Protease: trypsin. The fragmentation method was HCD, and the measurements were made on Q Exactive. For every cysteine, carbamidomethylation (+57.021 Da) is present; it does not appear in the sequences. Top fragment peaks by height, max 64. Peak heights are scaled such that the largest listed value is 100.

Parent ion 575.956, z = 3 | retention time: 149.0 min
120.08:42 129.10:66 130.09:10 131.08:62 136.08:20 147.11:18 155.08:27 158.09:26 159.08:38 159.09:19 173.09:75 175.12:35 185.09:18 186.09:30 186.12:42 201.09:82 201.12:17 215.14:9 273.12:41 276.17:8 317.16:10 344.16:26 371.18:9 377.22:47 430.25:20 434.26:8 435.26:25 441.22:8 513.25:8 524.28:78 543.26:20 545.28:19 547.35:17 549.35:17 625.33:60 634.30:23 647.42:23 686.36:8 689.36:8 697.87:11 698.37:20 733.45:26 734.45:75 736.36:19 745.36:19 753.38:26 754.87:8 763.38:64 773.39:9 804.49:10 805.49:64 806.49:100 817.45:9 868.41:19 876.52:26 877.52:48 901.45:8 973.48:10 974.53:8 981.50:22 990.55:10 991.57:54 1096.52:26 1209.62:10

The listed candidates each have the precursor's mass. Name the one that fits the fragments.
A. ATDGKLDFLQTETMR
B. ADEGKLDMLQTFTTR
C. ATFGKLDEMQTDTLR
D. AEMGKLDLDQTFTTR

D, i.e. AEMGKLDLDQTFTTR. The counts of b and y ions that match are 4 for A, 7 for B, 2 for C and 15 for D.

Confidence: confident, 99%
Marked peaks: 120.08 Imm-F | 158.09 y1-NH3 | 173.09 a2 | 175.12 y1 | 201.09 b2 | 276.17 y2 | 317.16 internal-MGK | 377.22 y3 | 430.25 internal-MGKL | 524.28 y4 | 625.33 y5 | 689.36 y12-NH3++ | 697.87 y12++ | 736.36 y6-NH3 | 745.36 b7 | 753.38 y6 | 754.87 y13-NH3++ | 763.38 y13++ | 868.41 y7 | 973.48 b9 | 981.50 y8 | 1096.52 y9 | 1209.62 y10